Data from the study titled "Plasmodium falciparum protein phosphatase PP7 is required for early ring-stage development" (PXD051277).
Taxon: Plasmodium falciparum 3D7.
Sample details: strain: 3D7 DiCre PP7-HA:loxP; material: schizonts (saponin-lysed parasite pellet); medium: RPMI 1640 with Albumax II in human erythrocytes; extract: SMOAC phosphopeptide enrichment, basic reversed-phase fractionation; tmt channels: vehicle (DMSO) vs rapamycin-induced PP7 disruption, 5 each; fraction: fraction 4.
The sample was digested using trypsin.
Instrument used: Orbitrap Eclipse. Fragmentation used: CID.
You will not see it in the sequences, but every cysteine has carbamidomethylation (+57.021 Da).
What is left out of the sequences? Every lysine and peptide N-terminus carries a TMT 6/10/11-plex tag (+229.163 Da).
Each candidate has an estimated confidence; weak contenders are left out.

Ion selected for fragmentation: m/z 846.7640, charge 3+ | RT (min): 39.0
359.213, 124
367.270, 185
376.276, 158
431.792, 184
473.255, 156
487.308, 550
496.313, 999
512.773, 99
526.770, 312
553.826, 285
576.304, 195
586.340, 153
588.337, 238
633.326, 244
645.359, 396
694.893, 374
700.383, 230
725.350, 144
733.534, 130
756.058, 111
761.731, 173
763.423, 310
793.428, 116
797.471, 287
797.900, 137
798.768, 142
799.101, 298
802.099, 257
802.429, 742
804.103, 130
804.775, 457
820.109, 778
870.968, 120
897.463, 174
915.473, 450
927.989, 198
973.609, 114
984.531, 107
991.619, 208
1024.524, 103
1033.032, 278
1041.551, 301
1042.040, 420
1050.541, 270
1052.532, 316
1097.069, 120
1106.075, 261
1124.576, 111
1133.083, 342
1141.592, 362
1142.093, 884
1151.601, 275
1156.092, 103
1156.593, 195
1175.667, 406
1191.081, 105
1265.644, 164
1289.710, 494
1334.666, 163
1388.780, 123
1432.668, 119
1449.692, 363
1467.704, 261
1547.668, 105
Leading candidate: ENINNTHVNS(ph)DEEKK
Chance of being right: 99%
Modified residues: phosphorylation on S10; Chemical formula: C95[13C]12H176N26[15N]3O39P; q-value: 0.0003; Protein match: BEACH domain-containing protein, putative (PF3D7_1124100, Q8IIC2); Position in protein: 194-208; Order not fixed by the main ion series: N5-T6
Peak labels: b1 (359.213), y2^2 (367.270), y1 (376.276), y3^2 (431.792), b2 (473.255), y4-H2O^2 (487.308), y4^2 (496.313), b7^2 (526.770), y5^2 (553.826), b8^2 (576.304), b3 (586.340), y6-H3PO4^2 (588.337), b9^2 (633.326), y7-H3PO4^2 (645.359), y8-H3PO4^2 (694.893), b4 (700.383), b11-H3PO4^2 (725.350), y2 (733.534), y9-H3PO4^2 (763.423), y11-H3PO4^2 (870.968), b6-H2O (897.463), b6 (915.473), y12-H3PO4^2 (927.989), y4-H2O (973.609), y13-H3PO4^2 (984.531), y4 (991.619), y14-H3PO4^2 (1041.551), b7 (1052.532), b8 (1151.601), y6-H3PO4 (1175.667), b9 (1265.644), y7-H3PO4 (1289.710), b10-H3PO4 (1334.666), y8-H3PO4 (1388.780), b11-H3PO4 (1449.692), b11 (1547.668)